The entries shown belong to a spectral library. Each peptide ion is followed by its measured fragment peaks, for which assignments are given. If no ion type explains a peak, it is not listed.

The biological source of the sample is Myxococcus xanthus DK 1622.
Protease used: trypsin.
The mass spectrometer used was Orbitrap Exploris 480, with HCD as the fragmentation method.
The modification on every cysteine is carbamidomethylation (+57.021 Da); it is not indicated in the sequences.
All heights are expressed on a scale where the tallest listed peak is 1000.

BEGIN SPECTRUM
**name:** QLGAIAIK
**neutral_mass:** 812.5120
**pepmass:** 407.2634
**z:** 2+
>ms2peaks
260.197[249] [y2]  271.176[71] [a3]
282.144[80] [b3-NH3]  286.691[39] [y6++]
313.186[244] [int. GAIA]  313.225[108] [y3-H2O]
331.235[338] [y3]  352.197[72] [b4-H2O]
353.182[120] [b4-NH3]  398.258[1000] [precursor-H2O++]
444.319[241] [y4]  465.281[155] [b5-H2O]
466.268[76] [b5-NH3]  515.355[78] [y5]
536.319[346] [b6-H2O]  572.376[834] [y6]
649.408[94] [b7-H2O]  685.457[87] [y7]
END SPECTRUM
Estimated confidence: firm